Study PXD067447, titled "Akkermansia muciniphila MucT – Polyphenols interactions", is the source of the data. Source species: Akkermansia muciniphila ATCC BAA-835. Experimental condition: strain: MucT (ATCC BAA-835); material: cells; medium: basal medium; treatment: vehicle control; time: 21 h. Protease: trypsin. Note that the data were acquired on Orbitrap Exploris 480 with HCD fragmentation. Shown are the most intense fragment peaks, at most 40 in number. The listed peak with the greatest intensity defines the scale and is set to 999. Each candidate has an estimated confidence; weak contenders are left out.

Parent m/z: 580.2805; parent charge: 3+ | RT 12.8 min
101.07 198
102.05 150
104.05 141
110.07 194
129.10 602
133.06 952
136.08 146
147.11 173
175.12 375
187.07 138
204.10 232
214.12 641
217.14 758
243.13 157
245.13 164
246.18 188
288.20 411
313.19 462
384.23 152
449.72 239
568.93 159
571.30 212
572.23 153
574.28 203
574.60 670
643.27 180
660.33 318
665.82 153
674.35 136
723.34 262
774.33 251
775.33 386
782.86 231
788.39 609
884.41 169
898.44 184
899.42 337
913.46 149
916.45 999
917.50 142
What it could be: {"HRDSYYSRLEQER": 0.90}
Modifications: none
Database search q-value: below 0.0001
Protein: ABC transporter related (Amuc_0963, B2UQR0)
Location: 255-267
Species: Akkermansia muciniphila
Observed mass: 1737.820 Da
Stretches of unproven order: H1-R2, S4-R8, L9-E12
Ion assignments: 175.12 -> y1, 674.35 -> y5, 665.82 -> y10^2, 723.34 -> y11^2, 782.86 -> b12^2, 574.28 -> precursor-H2O^3, 574.60 -> precursor-NH3^3, 101.07 -> imm. Q, 102.05 -> imm. E, 110.07 -> imm. H, 136.08 -> imm. Y